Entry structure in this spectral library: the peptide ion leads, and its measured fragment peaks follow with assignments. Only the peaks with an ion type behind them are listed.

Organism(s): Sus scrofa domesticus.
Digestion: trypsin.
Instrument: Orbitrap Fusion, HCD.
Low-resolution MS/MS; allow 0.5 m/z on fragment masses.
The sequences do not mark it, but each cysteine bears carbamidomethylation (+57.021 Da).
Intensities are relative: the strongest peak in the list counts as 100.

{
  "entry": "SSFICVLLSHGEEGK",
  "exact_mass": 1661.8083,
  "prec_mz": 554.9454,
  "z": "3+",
  "data": [[120.19, 47, "Imm-F"], [147.16, 97, "y1"], [157.18, 17, "b2-H2O"], [175.09, 38, "b2"], [204.16, 41, "y2"], [232.06, 79, "y4²⁺"], [429.15, 18, "y8²⁺"], [485.66, 27, "y9²⁺"], [504.49, 17, "b9²⁺"], [519.32, 44, "y5"], [615.21, 86, "y11²⁺"], [656.67, 53, "y6"], [743.60, 96, "y7"], [744.60, 30, "y7 iso1"], [856.62, 100, "y8"], [857.62, 33, "y8 iso1"], [969.83, 97, "y9"], [970.77, 46, "y9 iso1"]]
}
Reliability: very high, 99%

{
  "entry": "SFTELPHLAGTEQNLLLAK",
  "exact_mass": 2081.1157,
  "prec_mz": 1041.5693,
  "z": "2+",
  "data": [[147.14, 29, "y1"], [207.18, 28, "a2"], [218.24, 47, "y2"], [235.19, 100, "b2"], [318.19, 22, "b3-H2O"], [331.34, 52, "y3"], [336.29, 25, "b3"], [437.34, 10, "a4"], [444.41, 16, "y4"], [447.38, 54, "b4-H2O"], [448.29, 16, "b4-H2O iso1"], [465.34, 26, "b4"], [466.38, 11, "b4 iso1"], [550.56, 10, "a5"], [560.57, 15, "b5-H2O"], [578.51, 11, "b5"], [579.52, 12, "y11²⁺"], [704.81, 19, "y13²⁺"], [753.37, 44, "y14²⁺"], [763.79, 22, "b14²⁺"], [799.89, 10, "y7"], [812.67, 22, "b7"], [876.81, 10, "b16²⁺"], [925.85, 27, "b8"], [928.81, 14, "y8"], [996.84, 17, "b9"], [997.80, 14, "b9 iso1"], [1086.91, 19, "y10"], [1157.94, 48, "y11"], [1158.88, 26, "y11 iso1"], [1271.06, 22, "y12"], [1272.11, 12, "y12 iso1"], [1505.19, 28, "y14"]]
}
Reliability: very high, 99%

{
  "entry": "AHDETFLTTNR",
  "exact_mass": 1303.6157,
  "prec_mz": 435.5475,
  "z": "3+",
  "data": [[120.23, 53, "Imm-F"], [157.10, 21, "y1-H2O"], [175.07, 72, "y1"], [209.04, 62, "b2"], [227.12, 17, "b4²⁺"], [289.17, 19, "y2"], [324.16, 28, "b3"], [390.15, 43, "y3"], [391.26, 14, "y3 iso1"], [427.00, 12, "y7²⁺"], [491.25, 100, "y4"], [492.27, 35, "y4 iso1"], [554.28, 26, "b5"], [604.37, 29, "y5"]]
}
Reliability: very high, 99%

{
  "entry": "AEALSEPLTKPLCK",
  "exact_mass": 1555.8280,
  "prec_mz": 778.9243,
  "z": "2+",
  "data": [[129.00, 22, "y1-H2O"], [146.99, 17, "y1"], [173.13, 20, "a2"], [201.09, 43, "b2"], [272.05, 100, "b3"], [307.17, 15, "y2"], [517.27, 44, "y4"], [518.33, 17, "y4 iso1"], [601.32, 9, "b6"], [679.09, 11, "y12²⁺"], [746.38, 15, "y6"], [859.45, 12, "y7"], [956.57, 46, "y8"], [957.62, 28, "y8 iso1"], [1085.52, 9, "y9"], [1172.65, 14, "y10"]]
}
Reliability: very high, 99%

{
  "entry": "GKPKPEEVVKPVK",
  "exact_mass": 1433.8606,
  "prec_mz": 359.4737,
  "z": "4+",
  "data": [[129.07, 100, "y1-H2O"], [147.04, 10, "y1"], [169.07, 12, "b2-NH3"], [172.11, 2, "y3²⁺"], [186.09, 4, "b2"], [246.13, 4, "y2"], [325.20, 3, "y3-H2O"], [343.20, 11, "y3"], [455.20, 6, "y8-H2O²⁺"], [471.30, 3, "y4"]]
}
Reliability: very high, 99%

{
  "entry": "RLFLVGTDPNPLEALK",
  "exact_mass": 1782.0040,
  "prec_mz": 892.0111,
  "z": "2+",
  "data": [[129.11, 26, "a1 or y1-H2O"], [147.07, 31, "y1"], [260.25, 23, "y2"], [331.32, 24, "y3"], [442.37, 8, "y4-H2O"], [460.42, 28, "y4"], [530.41, 8, "b4"], [573.23, 8, "y5"], [629.55, 22, "b5"], [653.58, 9, "y6-NH3 or b12-H2O²⁺"], [670.66, 17, "y6"], [671.65, 10, "y6 iso1"], [727.27, 11, "b13²⁺"], [787.72, 11, "b7"], [881.80, 35, "y8"], [882.92, 47, "prec-H2O²⁺"], [902.82, 100, "b8"], [903.79, 67, "b8 iso1"], [1114.02, 50, "b10"], [1114.99, 43, "b10 iso1"]]
}
Reliability: very high, 99%